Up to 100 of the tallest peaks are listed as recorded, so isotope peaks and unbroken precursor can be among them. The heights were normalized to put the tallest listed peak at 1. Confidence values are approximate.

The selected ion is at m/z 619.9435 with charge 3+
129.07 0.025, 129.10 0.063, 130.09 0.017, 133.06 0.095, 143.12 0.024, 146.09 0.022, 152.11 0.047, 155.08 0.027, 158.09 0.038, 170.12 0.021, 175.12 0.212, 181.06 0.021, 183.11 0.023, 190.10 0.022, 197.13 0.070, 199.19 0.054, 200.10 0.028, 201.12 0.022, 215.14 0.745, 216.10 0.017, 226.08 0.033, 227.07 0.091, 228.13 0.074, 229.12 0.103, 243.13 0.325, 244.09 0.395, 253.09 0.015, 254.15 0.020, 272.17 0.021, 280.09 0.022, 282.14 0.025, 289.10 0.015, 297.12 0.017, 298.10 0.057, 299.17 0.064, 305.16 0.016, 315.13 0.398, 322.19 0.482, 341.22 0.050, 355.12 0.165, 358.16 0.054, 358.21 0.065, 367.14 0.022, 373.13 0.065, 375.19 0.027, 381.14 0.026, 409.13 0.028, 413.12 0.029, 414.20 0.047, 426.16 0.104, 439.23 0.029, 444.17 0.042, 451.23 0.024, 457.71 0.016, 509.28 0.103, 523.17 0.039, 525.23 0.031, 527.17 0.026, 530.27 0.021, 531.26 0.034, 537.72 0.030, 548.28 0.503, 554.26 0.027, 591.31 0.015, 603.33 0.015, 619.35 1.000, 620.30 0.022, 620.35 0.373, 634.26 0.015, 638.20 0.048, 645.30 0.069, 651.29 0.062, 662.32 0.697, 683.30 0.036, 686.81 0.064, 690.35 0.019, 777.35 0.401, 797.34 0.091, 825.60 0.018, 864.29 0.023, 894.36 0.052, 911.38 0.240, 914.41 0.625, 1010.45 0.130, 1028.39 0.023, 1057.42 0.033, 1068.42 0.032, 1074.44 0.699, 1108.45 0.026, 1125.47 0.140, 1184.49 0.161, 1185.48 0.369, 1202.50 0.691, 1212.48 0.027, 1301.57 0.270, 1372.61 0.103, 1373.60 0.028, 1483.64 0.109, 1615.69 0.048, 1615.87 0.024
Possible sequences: {"LEDQAVQC[+57.0215]HDNPEFR": 0.99}
Protein match: HEAT repeat protein (G4LVD2); Location: 97-111; Taxon: Schistosoma mansoni; Neutral mass: 1856.809 Da; Stretches of unproven order: L1-E2
Fragment assignments:
* 175.12 = y_1
* 322.19 = y_2
* 451.23 = y_3
* 548.28 = y_4
* 662.32 = y_5
* 777.35 = y_6
* 914.41 = y_7
* 457.71 = y_7(2+)
* 1074.44 = y_8
* 537.72 = y_8(2+)
* 1202.50 = y_9
* 1301.57 = y_10
* 651.29 = y_10(2+)
* 1372.61 = y_11
* 686.81 = y_11(2+)
* 1615.69 = y_13
* 243.13 = b_2
* 358.16 = b_3
* 158.09 = y_1-17
* 305.16 = y_2-17
* 530.27 = y_4-18
* 531.26 = y_4-17
* 645.30 = y_5-17
* 1057.42 = y_8-17
* 1184.49 = y_9-18
* 1185.48 = y_9-17
* 1483.64 = y_12-17
* 215.14 = a_2
* 200.10 = internal QA
* 216.10 = internal DQ-28
* 228.13 = internal VQ
* 244.09 = internal DQ
* 253.09 = internal HD
* 289.10 = internal QC[+57.0215]
* 299.17 = internal QAV
* 315.13 = internal DQA
* 355.12 = internal EDQ-18
* 367.14 = internal HDN
* 373.13 = internal EDQ
* 413.12 = internal C[+57.0215]HD
* 414.20 = internal DQAV
* 444.17 = internal EDQA
* 527.17 = internal C[+57.0215]HDN
* 1373.60 = y_11 iso1
Looks chimeric with: IDVNNEDYTR [z=2] - b_2 229.12, y_3 439.23, y_4 554.26, y_5 683.30, y_6 797.34, y_7 911.38, y_8 1010.45, y_9 1125.47

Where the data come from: organism=Schistosoma mansoni. Proteolysis was carried out with trypsin. Source instrument: Q Exactive HF.